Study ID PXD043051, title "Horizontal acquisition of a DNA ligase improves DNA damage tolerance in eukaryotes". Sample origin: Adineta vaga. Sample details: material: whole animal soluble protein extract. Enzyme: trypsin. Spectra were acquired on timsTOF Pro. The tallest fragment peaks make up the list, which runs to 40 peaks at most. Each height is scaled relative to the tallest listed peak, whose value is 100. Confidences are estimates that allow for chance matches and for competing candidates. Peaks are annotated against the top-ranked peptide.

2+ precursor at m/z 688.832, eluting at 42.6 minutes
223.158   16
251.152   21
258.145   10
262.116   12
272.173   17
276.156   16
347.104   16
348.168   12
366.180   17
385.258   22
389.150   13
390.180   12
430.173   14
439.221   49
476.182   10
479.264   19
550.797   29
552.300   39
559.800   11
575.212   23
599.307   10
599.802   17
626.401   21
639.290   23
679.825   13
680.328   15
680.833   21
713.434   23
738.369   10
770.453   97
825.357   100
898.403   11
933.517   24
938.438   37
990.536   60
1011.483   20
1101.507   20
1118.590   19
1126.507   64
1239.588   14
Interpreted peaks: y2 = 276.156, y3 = 439.221, y4 = 552.300, y6 = 738.369, y7 = 898.403, y8 = 1011.483, y9 = 1126.507, y10 = 1239.588, b2 = 251.152, b3 = 366.180, b4 = 479.264, b5 = 639.290, b7 = 825.357, b8 = 938.438, b9 = 1101.507, y2-H2O = 258.145, b3-H2O = 348.168, a2 = 223.158, precursor-H2O^2 = 679.825, precursor-NH3^2 = 680.328, internal C[Carbamidomethyl]AD = 347.104, internal DLC[Carbamidomethyl] = 389.150, precursor-NH3^2 13C = 680.833
Candidate sequences:
* HLDLC[Carbamidomethyl]ADIYEK [99%]
Chemical formula: C60H93N15O20S | Theoretical neutral mass: 1375.6442 Da | Matched intensity: 58% | Bond coverage: 8 of 10 | Neutral mass: 1375.649 Da